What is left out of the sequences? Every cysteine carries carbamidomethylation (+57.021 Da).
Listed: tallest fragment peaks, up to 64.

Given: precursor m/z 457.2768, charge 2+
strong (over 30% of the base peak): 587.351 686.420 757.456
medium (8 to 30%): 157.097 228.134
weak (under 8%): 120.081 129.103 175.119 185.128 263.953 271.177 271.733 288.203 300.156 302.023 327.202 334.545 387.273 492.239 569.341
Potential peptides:
#1 [Carbamyl]-LAVEAVLR: 85%
#2 something else: 15%
Monoisotopic mass: 912.5393 Da
Protein match: T-complex protein 1 subunit beta (CCT2, P78371)
Position in protein: 182-189
Protein's organism: Homo sapiens
Precursor neutral mass: 912.539 Da
Annotation:
129.103  a(1)
157.097  b(1)
175.119  y(1)
228.134  b(2)
271.177  y(2)-NH3
288.203  y(2)
300.156  internal-AVE
327.202  b(3)
387.273  y(3)
569.341  y(5)-H2O
587.351  y(5)
686.420  y(6)
757.456  y(7)

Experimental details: Source organism: Homo sapiens. The study asks whether the tumor extracellular matrix directly educates tumor-associated macrophage phenotypes in ovarian cancer omental metastasis. Patient metastatic tissues were decellularized, and their ECM composition was profiled by ECM-focused proteomics; these profiles were grouped into ECM composition groups and related to disease score and immune cell counts. Monocytes were then cultured on the decellularized tissues. Sample conditions: clinical group: ovarian cancer metastasis; extract: ECM enrichment, urea solubilization, trypsin digest. Digest: trypsin. Acquisition instrument: Q Exactive.